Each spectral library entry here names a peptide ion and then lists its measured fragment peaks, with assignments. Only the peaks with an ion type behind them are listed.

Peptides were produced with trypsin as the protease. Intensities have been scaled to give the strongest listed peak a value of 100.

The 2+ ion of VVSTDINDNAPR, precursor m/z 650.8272
171.149=100 [a2]
175.119=44 [y1]
199.144=38 [b2]
255.145=10 [y2-NH3]
272.172=23 [y2]
457.249=33 [y4]
572.278=11 [y5]
686.321=36 [y6]
799.408=40 [y7]
914.431=24 [y8]
1015.476=12 [y9]
1102.514=89 [y10]
Confidence: very high, 99%

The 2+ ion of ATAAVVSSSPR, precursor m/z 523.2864
145.097=18 [a2]
155.081=37 [b2-H2O]
158.092=16 [y1-NH3]
171.112=6 [internal AV]
173.092=21 [b2]
175.119=67 [y1]
226.118=62 [b3-H2O]
242.151=11 [internal AAV]
244.128=24 [b3]
255.145=18 [y2-NH3]
272.171=10 [y2]
287.173=11 [a4]
297.157=7 [b4-H2O]
315.167=32 [b4]
396.224=6 [b5-H2O]
414.232=9 [b5]
446.235=16 [y4]
533.267=60 [y5]
632.336=100 [y6]
731.404=51 [y7]
802.441=32 [y8]
873.480=26 [y9]
Confidence: very high, 99%

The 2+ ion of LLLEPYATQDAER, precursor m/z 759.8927
136.075=10 [Y immonium]
175.119=16 [y1]
199.181=65 [a2]
215.139=6 [internal LE-CO]
227.176=85 [b2]
233.130=11 [internal PY-CO]
243.133=28 [internal LE]
261.123=10 [internal PY]
332.160=7 [internal PYA]
340.260=16 [b3]
356.215=7 [internal LLE]
375.198=20 [y3]
490.221=5 [y4]
525.749=10 [y9^2+]
719.330=16 [y6]
790.369=28 [y7]
953.441=13 [y8]
1050.485=100 [y9]
1161.501=6 [y10-H2O]
1179.518=18 [y10]
1292.607=10 [y11]
Confidence: very high, 99%

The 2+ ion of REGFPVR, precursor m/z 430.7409
120.081=85 [F immonium]
158.092=16 [y1-NH3]
175.119=100 [y1]
354.213=11 [y3-NH3]
371.238=7 [y3]
422.227=29 [parent-NH3^2+]
462.245=7 [a4]
473.212=8 [b4-NH3]
490.234=22 [b4]
575.336=15 [y5]
658.371=17 [a6]
686.361=7 [b6]
704.374=9 [y6]
Confidence: high, 90%

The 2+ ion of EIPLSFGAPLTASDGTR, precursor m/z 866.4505
120.081=27 [F immonium]
173.129=5 [internal LS-CO]
175.119=31 [y1]
183.113=7 [internal LS-H2O]
183.149=62 [internal IP-CO]
201.123=17 [internal LS]
211.144=38 [internal IP]
215.139=33 [a2]
226.119=19 [internal GAP]
243.134=14 [b2]
280.165=28 [internal PLS-H2O]
292.129=11 [internal SFG]
298.176=36 [internal PLS]
322.177=7 [b3-H2O]
333.188=48 [y3]
340.188=8 [b3]
363.166=5 [internal SFGA]
502.264=7 [internal PLSFG]
535.246=5 [y5]
573.301=8 [internal PLSFGA]
707.328=13 [y7]
917.468=100 [y9]
988.505=16 [y10]
1045.528=54 [y11]
1192.597=33 [y12]
1279.625=53 [y13]
1392.708=9 [y14]
1489.767=14 [y15]
Confidence: very high, 99%

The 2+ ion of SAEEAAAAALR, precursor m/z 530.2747
131.082=78 [a2]
158.092=21 [y1-NH3]
159.077=76 [b2]
175.119=100 [y1]
270.110=16 [b3-H2O]
271.177=24 [y2-NH3]
288.119=25 [b3]
359.239=22 [y3]
501.313=56 [y5]
572.352=66 [y6]
643.390=77 [y7]
772.430=54 [y8]
901.478=22 [y9]
Confidence: very high, 99%